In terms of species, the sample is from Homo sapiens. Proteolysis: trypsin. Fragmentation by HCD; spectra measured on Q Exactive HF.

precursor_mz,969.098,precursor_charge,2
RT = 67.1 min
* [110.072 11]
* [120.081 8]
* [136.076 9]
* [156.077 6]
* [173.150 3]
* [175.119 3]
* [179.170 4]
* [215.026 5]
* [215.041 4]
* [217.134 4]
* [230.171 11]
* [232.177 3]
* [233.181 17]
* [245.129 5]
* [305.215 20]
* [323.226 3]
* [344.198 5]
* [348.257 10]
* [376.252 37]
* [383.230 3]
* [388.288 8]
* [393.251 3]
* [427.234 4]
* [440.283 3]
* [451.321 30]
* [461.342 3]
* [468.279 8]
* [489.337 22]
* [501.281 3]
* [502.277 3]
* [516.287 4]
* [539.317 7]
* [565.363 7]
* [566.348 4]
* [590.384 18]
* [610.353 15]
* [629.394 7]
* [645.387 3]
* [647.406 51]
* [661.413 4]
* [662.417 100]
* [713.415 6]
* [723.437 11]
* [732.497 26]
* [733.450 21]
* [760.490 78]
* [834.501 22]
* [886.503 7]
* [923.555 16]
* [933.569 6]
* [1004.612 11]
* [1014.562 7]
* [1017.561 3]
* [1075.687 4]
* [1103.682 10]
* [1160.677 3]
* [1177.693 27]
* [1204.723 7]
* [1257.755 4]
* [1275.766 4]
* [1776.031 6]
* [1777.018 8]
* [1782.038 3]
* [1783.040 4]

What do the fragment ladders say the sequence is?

For the precursor at m/z 969.098 in charge state 2+, the neutral mass is 1936.181 Da.

y series, C-terminal residue first, counted from water plus a proton (19.018):
y1 451.321: +432.303 = K(+304.21)
y2 565.363: +114.042 = N
y3 662.417: +97.054 = P
y4 733.450: +71.033 = A
y5 834.501: +101.051 = T
y6 933.569: +99.068 = V
y8 1177.693: +244.124 = a gap (could be F + P, or L/I + M, in either order)
Spacing between the final y ion and MH+: 759.50 = unidentified residues

Beginning at a proton (1.007), read the b ions from the N-terminus:
b1 376.252: +375.245 = A with the terminal +304.21
b2 489.337: +113.085 = L/I
b3 590.384: +101.047 = T
b4 647.406: +57.022 = G
b5 760.490: +113.084 = L/I
b7 1004.612: +244.122 = a gap (could be F + P, or L/I + M, in either order)
b8 1103.682: +99.070 = V
b9 1204.723: +101.041 = T
b10 1275.766: +71.043 = A
End of the b ladder to MH+ - H2O: 643.41 = unidentified residues

Combined: [+304.2071]-ALTGL{244.122}VTAPNK[+304.2071]. These steps give only the mass of each gap. Each L may be isoleucine.

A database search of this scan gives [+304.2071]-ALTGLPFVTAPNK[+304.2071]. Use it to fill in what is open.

244.122 Da is PF, whose residues add up to 244.121.
Peptide mass: 1936.164 Da (calculated).

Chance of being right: 90%
Annotation: y1 (451.321); y2 (565.363); y3 (662.417); y4 (733.450); y5 (834.501); y6 (933.569); y8 (1177.693); b1 (376.252); b2 (489.337); b3 (590.384); b4 (647.406); b5 (760.490); b7 (1004.612); b8 (1103.682); b9 (1204.723); b10 (1275.766); y3-NH3 (645.387); b4-H2O (629.394); b10-H2O (1257.755); a1 (348.257); a2 (461.342); a5 (732.497); a8 (1075.687); internal PF-CO (217.134); internal PF (245.129); internal PFV (344.198); F immonium (120.081); tag ion (305.215)